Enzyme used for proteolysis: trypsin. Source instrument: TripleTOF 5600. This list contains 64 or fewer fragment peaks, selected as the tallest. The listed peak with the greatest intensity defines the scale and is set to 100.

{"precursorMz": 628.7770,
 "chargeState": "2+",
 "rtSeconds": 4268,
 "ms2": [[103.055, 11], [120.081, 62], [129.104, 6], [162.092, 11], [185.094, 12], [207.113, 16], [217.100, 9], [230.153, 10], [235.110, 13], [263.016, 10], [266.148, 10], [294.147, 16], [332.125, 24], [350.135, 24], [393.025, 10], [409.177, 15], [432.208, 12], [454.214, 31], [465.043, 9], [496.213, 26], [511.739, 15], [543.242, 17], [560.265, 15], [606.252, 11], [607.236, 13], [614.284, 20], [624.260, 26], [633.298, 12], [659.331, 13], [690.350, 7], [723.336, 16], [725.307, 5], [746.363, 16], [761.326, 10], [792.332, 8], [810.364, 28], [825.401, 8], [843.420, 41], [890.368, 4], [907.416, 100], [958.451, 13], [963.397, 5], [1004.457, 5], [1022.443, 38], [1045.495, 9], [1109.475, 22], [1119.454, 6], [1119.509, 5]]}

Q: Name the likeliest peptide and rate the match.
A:
#1 FSDPSVQSDM[+15.9949]K (confidence 0.99)

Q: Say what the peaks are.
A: y2 = 294.15; y3 = 409.18; y4 = 496.21; y5 = 624.26; y6 = 723.34; y7 = 810.36; y8 = 907.42; y8^2 = 454.21; y9 = 1022.44; y10 = 1109.48; b2 = 235.11; b3 = 350.14; b6 = 633.30; b9 = 963.40; y4-64 = 432.21; y5-64 = 560.27; y5-18 = 606.25; y5-17 = 607.24; y6-64 = 659.33; y7-64 = 746.36; y8-64 = 843.42; y9-64 = 958.45; b2-18 = 217.10; b3-18 = 332.13; a2 = 207.11; immonium F = 120.08

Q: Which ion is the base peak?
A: Assignment for m/z 907.416: y8, i.e. the last 8 residues (PSVQSDMK), charge 1+.